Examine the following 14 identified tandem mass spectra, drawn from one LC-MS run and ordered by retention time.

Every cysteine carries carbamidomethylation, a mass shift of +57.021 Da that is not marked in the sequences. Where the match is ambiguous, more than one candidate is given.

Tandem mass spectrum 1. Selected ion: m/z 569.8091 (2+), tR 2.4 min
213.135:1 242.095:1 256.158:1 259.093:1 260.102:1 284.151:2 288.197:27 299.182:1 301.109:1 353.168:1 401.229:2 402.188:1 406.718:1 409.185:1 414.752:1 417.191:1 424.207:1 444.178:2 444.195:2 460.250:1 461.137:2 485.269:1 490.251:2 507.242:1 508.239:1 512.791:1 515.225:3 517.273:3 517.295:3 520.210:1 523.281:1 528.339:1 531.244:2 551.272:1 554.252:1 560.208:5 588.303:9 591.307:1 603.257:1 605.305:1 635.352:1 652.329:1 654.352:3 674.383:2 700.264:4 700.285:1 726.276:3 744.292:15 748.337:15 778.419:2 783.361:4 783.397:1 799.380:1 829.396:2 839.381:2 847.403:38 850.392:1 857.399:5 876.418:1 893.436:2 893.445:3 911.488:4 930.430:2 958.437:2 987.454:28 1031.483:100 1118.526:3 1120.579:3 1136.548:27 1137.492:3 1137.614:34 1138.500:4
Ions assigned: y(5) 517.295, y(6) 654.352, y(7) 783.397, y(8) 911.488, y(9)++ 512.791, b(4) 485.269, b(7) 778.419, b(8) 893.445, b(5)-NH3 605.305, b(8)-NH3 876.418
Interpretation: NLKEHGVDVK
P(correct): 90%
Mods: none
Intensity explained: 5%
Bond coverage: 7 of 9
Stretches of unproven order: G6-V7, V9-K10

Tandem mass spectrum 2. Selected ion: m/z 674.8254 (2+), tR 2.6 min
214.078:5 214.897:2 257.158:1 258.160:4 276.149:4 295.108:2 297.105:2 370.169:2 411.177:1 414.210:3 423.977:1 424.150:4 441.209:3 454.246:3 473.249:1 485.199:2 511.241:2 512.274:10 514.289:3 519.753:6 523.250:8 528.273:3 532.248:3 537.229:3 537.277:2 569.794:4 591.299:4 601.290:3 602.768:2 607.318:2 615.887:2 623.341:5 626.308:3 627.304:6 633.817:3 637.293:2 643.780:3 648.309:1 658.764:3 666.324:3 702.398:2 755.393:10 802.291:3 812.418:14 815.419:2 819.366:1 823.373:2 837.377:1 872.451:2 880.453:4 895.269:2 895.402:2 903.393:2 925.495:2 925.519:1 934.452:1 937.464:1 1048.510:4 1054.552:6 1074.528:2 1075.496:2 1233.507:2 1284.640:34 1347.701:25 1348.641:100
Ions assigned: y(2) 276.149, y(4) 512.274, y(5) 627.304, y(6) 755.393, y(7) 812.418, y(8) 925.519, y(9) 1054.552, y(10)++ 601.290, b(2) 295.108, b(3) 424.150, b(4) 537.229, b(7) 837.377, y(8)-H2O++ 454.246, b(7)-H2O 819.366, p-NH3++ 666.324, p 1348.641
Interpretation: FM(ox)EIGKDVHEK
P(correct): 99%
Mods: oxidation on M2
Intensity explained: 48%
Bond coverage: 8 of 10
Stretches of unproven order: V8-H9, E10-K11

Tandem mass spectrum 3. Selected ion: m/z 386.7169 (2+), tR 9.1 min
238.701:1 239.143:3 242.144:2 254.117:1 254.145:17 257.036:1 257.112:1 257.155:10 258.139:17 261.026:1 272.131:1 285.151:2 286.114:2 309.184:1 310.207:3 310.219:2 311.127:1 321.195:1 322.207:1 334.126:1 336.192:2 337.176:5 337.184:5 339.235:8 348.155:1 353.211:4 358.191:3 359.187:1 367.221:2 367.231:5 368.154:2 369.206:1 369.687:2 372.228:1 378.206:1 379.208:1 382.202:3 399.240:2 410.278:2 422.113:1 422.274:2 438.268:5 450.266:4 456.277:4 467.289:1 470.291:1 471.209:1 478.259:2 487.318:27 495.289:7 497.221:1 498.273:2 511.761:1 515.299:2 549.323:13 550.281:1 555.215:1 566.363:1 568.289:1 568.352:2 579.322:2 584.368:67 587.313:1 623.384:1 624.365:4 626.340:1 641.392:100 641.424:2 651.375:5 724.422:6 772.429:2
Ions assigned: y(4) 487.318, y(5) 584.368, y(6) 641.392, y(6)++ 321.195, b(3) 286.114, b(5) 498.273, b(6) 626.340, y(2)-NH3 258.139, y(4)-NH3 470.291, y(6)-NH3 624.365, p-NH3++ 378.206, p 772.429, PVI internal 310.207, GPVI internal 367.231, PVIQ internal 438.268
Interpretation: MGPVIQK
P(correct): 95%
Mods: none
Intensity explained: 61%
Bond coverage: 5 of 6
Stretches of unproven order: V4-I5

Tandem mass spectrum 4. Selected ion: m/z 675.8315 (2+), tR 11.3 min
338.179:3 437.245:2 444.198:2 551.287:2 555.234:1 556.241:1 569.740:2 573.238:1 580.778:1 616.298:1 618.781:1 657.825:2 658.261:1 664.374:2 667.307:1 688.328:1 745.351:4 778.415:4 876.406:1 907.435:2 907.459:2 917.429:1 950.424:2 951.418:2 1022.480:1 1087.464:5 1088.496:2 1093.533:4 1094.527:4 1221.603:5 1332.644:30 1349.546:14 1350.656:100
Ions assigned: y(2) 338.179, y(3) 437.245, y(4) 551.287, y(5) 664.374, y(6) 778.415, y(7) 907.459, y(8) 1022.480, y(9) 1093.533, y(10) 1221.603, b(4) 444.198, b(5) 573.238, b(5)-H2O 555.234, p-NH3++ 667.307, p 1350.656, y(9) isotope 1094.527
Interpretation: EKADENLNVYR
P(correct): 90%
Mods: none
Intensity explained: 65%
Bond coverage: 9 of 10
Stretches of unproven order: Y10-R11

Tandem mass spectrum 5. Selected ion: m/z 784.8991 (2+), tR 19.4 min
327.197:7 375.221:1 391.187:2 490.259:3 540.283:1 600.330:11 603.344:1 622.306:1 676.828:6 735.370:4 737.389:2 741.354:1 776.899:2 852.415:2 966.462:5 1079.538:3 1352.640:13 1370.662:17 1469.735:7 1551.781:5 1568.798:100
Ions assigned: y(3) 375.221, y(5) 600.330, y(6) 737.389, y(7) 852.415, y(8) 966.462, y(9) 1079.538, y(9)++ 540.283, y(11) 1370.662, y(12) 1469.735, y(12)++ 735.370, b(3) 327.197, b(4) 490.259, b(5) 603.344, y(11)-H2O 1352.640, y(11)-H2O++ 676.828, p 1568.798
Interpretation: VVQYLNDHPQVEK
P(correct): 99%
Mods: none
Intensity explained: 94%
Bond coverage: 9 of 12
Stretches of unproven order: P9-Q10, V11-K13

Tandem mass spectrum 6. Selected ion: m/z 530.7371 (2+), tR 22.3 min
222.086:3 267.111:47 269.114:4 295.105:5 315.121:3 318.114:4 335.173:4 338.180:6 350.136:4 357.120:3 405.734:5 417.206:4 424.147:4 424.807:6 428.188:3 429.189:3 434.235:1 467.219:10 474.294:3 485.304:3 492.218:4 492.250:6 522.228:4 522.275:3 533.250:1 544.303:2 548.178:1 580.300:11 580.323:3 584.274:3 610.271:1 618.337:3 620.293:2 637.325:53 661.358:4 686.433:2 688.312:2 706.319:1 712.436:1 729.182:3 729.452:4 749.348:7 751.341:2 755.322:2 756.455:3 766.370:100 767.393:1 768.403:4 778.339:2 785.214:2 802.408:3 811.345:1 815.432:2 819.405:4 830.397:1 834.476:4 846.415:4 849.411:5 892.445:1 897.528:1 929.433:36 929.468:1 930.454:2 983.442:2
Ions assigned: y(2) 338.180, y(3) 467.219, y(4) 580.300, y(5) 637.325, y(6) 766.370, y(7) 929.433, b(2) 295.105, b(3) 424.147, y(5)-NH3 620.293, y(6)-NH3 749.348, a(2) 267.111, p-NH3++ 522.228
Interpretation: MYEGIEYR
P(correct): 99%
Mods: none
Intensity explained: 66%
Bond coverage: 6 of 7
Stretches of unproven order: Y7-R8

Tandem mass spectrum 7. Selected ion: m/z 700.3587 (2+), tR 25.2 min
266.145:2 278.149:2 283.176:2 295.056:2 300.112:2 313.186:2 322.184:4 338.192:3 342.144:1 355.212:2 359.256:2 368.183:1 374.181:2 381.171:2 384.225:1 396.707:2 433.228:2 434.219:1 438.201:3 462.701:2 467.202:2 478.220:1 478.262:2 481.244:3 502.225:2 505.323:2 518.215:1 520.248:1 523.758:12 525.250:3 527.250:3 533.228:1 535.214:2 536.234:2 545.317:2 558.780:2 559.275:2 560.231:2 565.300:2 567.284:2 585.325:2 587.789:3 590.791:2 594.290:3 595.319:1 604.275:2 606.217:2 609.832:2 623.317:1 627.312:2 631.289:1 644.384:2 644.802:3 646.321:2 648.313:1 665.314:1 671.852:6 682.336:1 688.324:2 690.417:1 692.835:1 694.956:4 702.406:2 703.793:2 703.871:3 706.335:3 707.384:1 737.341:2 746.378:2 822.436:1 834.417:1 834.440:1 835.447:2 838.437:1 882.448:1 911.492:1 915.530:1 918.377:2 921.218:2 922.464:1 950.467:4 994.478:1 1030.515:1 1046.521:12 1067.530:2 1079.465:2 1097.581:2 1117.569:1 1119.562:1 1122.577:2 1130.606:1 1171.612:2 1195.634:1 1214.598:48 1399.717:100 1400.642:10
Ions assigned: y(2) 278.149, y(4) 478.262, y(7) 834.440, y(9) 1046.521, y(9)++ 523.758, y(10) 1117.569, y(10)++ 559.275, y(11) 1214.598, y(12)++ 671.852, b(3) 283.176, b(9) 922.464, b(11) 1122.577, b(12)++ 627.312, b(3)-NH3 266.145, p 1399.717, PDQLDL internal 682.336
Interpretation: GKPAPDQLDLSMK
P(correct): 98%
Mods: none
Intensity explained: 55%
Bond coverage: 8 of 12
Stretches of unproven order: P5-D6, Q7-D9, L10-S11

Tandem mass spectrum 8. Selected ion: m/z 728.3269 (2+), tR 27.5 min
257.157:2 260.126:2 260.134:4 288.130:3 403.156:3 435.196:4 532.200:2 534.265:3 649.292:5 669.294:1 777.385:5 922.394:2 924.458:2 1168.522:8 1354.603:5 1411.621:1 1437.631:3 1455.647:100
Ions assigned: y(3) 435.196, y(4) 534.265, y(5) 649.292, y(6) 777.385, y(7) 924.458, y(9) 1168.522, y(10) 1354.603, b(2) 288.130, b(3) 403.156, b(4) 532.200, b(7) 922.394, y(2)-H2O 257.157, y(10)-NH3++ 669.294, a(2) 260.134, p 1455.647
Interpretation: TWDEFKDVCQK
P(correct): 99%
Mods: only the fixed ones
Intensity explained: 96%
Bond coverage: 8 of 10
Stretches of unproven order: C9-K11

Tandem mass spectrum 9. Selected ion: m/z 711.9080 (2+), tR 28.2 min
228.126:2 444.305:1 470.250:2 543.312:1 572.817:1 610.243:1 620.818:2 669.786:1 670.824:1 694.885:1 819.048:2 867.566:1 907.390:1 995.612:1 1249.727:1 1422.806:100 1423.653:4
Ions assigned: y(3) 444.305, y(7) 867.566, y(9) 995.612
Interpretation: NLEAGANPIVLRR
P(correct): 90%
Mods: none
Intensity explained: 3%
Bond coverage: 3 of 12
Stretches of unproven order: N1-A4, G5-A6, N7-V10, L11-R13

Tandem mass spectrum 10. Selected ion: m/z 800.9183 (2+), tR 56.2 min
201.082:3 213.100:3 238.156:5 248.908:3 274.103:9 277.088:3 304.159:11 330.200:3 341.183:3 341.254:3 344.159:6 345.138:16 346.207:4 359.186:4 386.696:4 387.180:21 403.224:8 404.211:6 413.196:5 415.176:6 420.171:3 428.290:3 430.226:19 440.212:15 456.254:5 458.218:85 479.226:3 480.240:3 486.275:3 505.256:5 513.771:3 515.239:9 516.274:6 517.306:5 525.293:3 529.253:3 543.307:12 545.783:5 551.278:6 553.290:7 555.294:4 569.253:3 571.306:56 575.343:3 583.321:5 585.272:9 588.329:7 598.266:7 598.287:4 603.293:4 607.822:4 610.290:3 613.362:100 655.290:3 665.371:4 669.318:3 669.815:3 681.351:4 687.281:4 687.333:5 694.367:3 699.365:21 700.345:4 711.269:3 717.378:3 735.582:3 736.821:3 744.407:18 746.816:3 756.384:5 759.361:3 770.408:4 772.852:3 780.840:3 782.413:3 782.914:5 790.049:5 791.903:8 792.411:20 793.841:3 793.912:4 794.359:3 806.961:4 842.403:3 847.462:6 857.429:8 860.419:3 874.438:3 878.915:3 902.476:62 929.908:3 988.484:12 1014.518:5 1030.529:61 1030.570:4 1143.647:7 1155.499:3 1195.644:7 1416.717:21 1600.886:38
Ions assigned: y(2) 304.159, y(3) 403.224, y(5) 613.362, y(6) 744.407, y(8) 902.476, y(9) 1030.529, y(11)++ 607.822, y(13) 1416.717, b(4) 387.180, b(5) 458.218, b(6) 571.306, b(7) 699.365, b(9) 857.429, b(10) 988.484, y(13)-NH3++ 700.345, y(14)-H2O++ 756.384, b(5)-H2O 440.212, b(6)-H2O 553.290, b(7)-H2O 681.351, b(8)-H2O 782.413, a(5) 430.226, a(6) 543.307, p-H2O++ 791.903, p-NH3++ 792.411, SDA internal 274.103
Interpretation: AISDAIQTGMPLVER
P(correct): 99%
Mods: none
Intensity explained: 62%
Bond coverage: 9 of 14
Stretches of unproven order: A1-I2, S3-D4, T8-G9, P11-L12, E14-R15

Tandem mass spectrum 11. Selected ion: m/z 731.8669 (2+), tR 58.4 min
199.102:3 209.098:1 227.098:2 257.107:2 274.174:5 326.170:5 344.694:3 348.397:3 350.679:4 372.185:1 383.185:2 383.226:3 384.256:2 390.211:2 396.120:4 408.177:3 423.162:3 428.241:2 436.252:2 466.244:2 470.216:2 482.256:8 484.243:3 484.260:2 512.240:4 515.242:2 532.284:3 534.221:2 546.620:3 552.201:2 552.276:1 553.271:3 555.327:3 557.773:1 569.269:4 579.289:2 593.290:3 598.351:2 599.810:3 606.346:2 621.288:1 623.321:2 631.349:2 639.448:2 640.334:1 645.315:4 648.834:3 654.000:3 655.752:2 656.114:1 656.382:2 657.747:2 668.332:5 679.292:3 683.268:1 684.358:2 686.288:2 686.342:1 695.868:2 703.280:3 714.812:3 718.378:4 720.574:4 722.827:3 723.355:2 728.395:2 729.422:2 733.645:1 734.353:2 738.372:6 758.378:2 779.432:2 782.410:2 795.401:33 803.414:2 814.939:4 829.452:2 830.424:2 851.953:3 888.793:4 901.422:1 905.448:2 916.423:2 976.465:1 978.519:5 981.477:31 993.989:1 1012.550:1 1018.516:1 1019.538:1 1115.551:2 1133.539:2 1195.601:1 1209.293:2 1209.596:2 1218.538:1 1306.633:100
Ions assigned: y(4) 552.276, y(6) 738.372, y(7) 795.401, y(8) 981.477, y(10) 1209.596, y(11) 1306.633, b(4) 383.185, b(5) 482.256, b(6) 668.332, y(3)-NH3 372.185, y(11)-NH3++ 645.315, p-NH3++ 723.355, VPE internal 326.170, PEVWG internal 569.269
Interpretation: GVPEVWGSVYDVR
P(correct): 99%
Mods: none
Intensity explained: 52%
Bond coverage: 7 of 12
Stretches of unproven order: G1-V2, S8-V9, Y10-R13

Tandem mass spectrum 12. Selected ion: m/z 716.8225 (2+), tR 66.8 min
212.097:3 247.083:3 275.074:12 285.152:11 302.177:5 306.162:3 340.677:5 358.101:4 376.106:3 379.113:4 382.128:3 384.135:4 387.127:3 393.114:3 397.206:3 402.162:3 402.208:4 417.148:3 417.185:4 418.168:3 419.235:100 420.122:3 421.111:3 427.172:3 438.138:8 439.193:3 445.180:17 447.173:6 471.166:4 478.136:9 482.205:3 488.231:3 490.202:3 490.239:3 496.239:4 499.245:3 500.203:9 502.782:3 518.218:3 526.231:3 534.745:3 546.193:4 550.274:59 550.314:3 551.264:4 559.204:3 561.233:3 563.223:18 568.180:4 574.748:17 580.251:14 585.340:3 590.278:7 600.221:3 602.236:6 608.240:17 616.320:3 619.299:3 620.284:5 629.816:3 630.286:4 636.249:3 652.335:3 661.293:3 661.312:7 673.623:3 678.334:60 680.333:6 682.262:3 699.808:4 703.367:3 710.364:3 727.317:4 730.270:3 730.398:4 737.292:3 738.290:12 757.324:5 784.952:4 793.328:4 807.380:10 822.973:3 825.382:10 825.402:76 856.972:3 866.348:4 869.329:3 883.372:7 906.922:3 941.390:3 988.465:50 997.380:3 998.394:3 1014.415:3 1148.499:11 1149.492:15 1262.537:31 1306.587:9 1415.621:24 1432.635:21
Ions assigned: y(3) 419.235, y(4) 550.274, y(5) 678.334, y(6) 825.402, y(7) 988.465, y(8) 1148.499, y(8)++ 574.748, y(9) 1262.537, b(3) 285.152, b(4) 445.180, b(5) 608.240, b(7) 883.372, b(8) 1014.415, y(3)-NH3 402.208, y(5)-NH3 661.312, b(4)-H2O 427.172, b(6)-H2O 737.292, b(6)-NH3 738.290, b(7)-NH3 866.348, b(8)-NH3 997.380, a(5) 580.251, p 1432.635, NCY internal 438.138, YFQ internal 439.193, CYF internal 471.166
Interpretation: GLNCYFQMPFR
P(correct): 99%
Mods: only the fixed ones
Intensity explained: 61%
Bond coverage: 7 of 10
Stretches of unproven order: G1-L2, P9-R11

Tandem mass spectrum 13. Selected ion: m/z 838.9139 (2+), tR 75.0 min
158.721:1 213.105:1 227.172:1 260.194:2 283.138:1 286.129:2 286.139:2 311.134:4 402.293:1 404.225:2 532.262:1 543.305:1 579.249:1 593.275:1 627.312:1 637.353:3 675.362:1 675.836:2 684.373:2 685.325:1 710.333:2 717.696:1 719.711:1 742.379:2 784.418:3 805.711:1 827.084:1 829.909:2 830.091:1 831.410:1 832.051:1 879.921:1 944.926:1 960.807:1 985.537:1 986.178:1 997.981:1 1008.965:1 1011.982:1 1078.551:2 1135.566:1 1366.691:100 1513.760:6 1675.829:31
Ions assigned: y(2) 260.194, y(5) 637.353, y(6) 784.418, y(13) 1366.691, y(14) 1513.760, b(2) 311.134, b(5) 579.249, a(2) 283.138, p-H2O++ 829.909
Interpretation: YFPNGGGSIFTFEIK
P(correct): 90%
Mods: none
Intensity explained: 61%
Bond coverage: 6 of 14
Stretches of unproven order: P3-G5, G6-I9, T11-E13, I14-K15

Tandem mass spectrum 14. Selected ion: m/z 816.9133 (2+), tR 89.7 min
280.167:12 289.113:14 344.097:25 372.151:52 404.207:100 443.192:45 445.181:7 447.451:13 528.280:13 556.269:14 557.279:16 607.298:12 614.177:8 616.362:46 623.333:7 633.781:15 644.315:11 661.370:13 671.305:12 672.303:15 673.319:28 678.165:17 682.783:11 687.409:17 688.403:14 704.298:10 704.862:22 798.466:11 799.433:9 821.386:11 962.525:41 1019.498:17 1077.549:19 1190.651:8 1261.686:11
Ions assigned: y(4) 404.207, y(6) 616.362, y(7) 687.409, y(9) 962.525, y(10) 1077.549, y(11) 1190.651, y(12) 1261.686, y(13)++ 704.862, b(4) 443.192, b(6) 671.305
Interpretation: (pyro)-QLM(ox)ALDFQALVAGEK
P(correct): 99%
Mods: cyclisation to pyroglutamate on the N-terminus and oxidation on M3
Intensity explained: 46%
Bond coverage: 8 of 14
Stretches of unproven order: Q1-L2, F7-Q8, L10-V11, A12-K15

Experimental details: The digest was prepared with trypsin.